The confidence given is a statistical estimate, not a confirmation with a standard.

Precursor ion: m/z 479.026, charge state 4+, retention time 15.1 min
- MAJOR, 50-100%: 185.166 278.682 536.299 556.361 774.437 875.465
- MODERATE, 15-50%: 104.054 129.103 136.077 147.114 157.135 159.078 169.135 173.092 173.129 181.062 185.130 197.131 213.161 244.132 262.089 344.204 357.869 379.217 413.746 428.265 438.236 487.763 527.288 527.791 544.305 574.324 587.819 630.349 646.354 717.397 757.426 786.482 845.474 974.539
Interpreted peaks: 129.103 [y1-H2O], 147.114 [y1], 185.166 [a2], 213.161 [b2], 357.869 [y10³⁺], 438.236 [y8²⁺], 487.763 [y9²⁺], 527.288 [y10-H2O²⁺], 527.791 [y10-NH3²⁺], 536.299 [y10²⁺], 646.354 [y5], 717.397 [y6], 875.465 [y8], 974.539 [y9]
Suggested sequence: IVVDKSTVPVGTADEVRK
Confidence: 90%
Modified residues: none | Matched intensity: 40% | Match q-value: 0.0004 | Protein match: UDP-glucose 6-dehydrogenase (C3Y92_12650, A0A4P6I2H5) | Position in protein: 115-132 | Stretches of unproven order: I1-V2, V3-V8, G11-T12, D14-R17

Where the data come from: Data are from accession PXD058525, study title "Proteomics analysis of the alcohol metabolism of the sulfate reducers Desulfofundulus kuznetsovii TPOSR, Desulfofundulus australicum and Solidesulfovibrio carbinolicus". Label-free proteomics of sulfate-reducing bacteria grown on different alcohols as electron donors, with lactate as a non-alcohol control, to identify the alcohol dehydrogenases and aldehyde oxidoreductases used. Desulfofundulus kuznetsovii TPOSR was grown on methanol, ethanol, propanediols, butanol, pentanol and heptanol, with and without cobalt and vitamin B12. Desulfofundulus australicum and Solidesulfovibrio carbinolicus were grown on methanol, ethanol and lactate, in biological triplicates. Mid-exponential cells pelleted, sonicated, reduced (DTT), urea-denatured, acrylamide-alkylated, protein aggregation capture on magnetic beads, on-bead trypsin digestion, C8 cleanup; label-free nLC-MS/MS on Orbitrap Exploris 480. The sample: material: cells; genotype: wild type; treatment: electron donor: ethanol; dose: 20 mM; medium: sulfate basal medium with cobalt and vitamin B12; time: mid-exponential phase. Proteins were proteolysed with trypsin. Setup: Orbitrap Exploris 480, HCD.